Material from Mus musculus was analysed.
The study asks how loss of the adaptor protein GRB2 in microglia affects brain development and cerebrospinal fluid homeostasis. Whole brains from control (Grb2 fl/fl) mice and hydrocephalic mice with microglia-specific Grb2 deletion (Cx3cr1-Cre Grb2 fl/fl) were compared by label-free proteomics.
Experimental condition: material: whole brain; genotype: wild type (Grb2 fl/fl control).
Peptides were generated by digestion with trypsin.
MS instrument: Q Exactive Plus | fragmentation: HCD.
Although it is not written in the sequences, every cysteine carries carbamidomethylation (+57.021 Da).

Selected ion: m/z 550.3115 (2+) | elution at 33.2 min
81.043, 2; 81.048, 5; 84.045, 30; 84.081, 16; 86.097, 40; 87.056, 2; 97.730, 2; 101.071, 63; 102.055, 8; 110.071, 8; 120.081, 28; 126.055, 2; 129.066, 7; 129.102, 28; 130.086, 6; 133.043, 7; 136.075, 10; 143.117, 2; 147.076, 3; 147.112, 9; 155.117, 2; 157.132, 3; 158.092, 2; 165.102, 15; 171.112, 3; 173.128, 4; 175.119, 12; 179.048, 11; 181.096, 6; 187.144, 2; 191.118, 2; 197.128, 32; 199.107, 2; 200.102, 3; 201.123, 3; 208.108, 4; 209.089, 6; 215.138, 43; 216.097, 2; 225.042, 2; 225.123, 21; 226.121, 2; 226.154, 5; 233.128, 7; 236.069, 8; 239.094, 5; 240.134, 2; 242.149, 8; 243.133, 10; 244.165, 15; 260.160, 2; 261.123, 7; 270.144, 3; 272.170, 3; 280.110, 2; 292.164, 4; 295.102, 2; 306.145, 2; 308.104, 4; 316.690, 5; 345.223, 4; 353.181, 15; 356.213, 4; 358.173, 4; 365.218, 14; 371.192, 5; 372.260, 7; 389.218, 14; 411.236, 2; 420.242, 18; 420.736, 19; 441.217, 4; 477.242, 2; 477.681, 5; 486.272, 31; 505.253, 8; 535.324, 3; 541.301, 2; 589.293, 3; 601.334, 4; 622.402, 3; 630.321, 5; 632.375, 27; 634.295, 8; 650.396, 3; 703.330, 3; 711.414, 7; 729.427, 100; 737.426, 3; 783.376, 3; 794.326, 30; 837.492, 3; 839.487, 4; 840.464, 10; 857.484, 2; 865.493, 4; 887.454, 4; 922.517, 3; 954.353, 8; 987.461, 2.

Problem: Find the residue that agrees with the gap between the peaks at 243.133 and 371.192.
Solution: Peak-to-peak difference 128.059; matches glutamine (Q), residue mass 128.059.

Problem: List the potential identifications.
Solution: EIQPPYKPK, probability 99%

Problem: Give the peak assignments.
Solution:
immonium E-H2O	84.045
immonium K-NH3	84.081
immonium L/I	86.097
immonium Q	101.071
a1	102.055
y1-H2O	129.102
y1-NH3	130.086
immonium Y	136.075
y1	147.112
a2	215.138
b2-H2O	225.123
y2-H2O	226.154
b2	243.133
y2	244.165
y5++	316.690
b3-H2O	353.181
int PPY	358.173
y6++	365.218
b3	371.192
y3	372.260
int PYK	389.218
y7-NH3++	420.736
int PPYK	486.272
y4	535.324
precursor-H2O++	541.301
y5	632.375
y6	729.427
y7-NH3	840.464
y7	857.484

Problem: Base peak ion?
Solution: mz=729.427; ion=y6; description=the last 6 residues (PPYKPK), charge 1+

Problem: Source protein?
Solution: Protein kinase C beta type (Prkcb, P68404), residues 612 to 620.

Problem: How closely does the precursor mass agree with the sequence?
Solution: Error in ppm: +1.0 (calculated m/z 550.3109).